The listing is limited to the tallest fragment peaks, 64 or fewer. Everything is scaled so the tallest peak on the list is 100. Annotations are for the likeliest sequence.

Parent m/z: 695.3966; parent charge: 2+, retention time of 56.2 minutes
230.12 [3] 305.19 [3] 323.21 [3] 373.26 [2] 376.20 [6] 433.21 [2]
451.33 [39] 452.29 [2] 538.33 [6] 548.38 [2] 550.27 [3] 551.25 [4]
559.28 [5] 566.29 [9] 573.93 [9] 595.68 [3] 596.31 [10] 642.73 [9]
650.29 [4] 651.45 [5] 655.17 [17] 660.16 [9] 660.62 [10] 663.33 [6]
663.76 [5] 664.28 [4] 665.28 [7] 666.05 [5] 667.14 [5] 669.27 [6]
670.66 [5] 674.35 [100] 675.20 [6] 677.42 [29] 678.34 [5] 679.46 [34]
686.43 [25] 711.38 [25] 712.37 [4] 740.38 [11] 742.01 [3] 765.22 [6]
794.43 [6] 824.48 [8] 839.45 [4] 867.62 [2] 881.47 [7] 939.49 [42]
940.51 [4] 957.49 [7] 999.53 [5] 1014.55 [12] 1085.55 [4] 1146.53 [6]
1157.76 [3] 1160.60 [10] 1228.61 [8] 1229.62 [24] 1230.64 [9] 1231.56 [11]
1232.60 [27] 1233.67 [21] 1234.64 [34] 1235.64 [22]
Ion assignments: 376.20 [b1], 433.21 [b2], 451.33 [y1], 452.29 [y1 isotope], 548.38 [y2-H2O], 566.29 [y2], 596.31 [b3], 679.46 [y3], 686.43 [precursor-H2O²⁺], 711.38 [b4], 712.37 [b4 isotope], 794.43 [y4], 824.48 [b5], 939.49 [b6], 957.49 [y5], 1014.55 [y6]
Top candidate: [+304.2071]-AGYDIDK[+304.2071]
Certainty: 0.99
Molecular formula: C50[13C]14H102N10[15N]4O19; Calculated monoisotopic mass: 1388.7797 Da; Error: -0.7 ppm; Explained intensity: 32%

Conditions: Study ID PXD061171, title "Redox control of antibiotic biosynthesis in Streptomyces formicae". organism=Streptomyces formicae. Conditions of this sample: material: whole-cell biomass; medium: SFM agar; time: 5 days growth. enzyme=trypsin. Peptides were fragmented with CID and the spectra were recorded on Orbitrap Eclipse. Fragment tolerance: 0.5 m/z.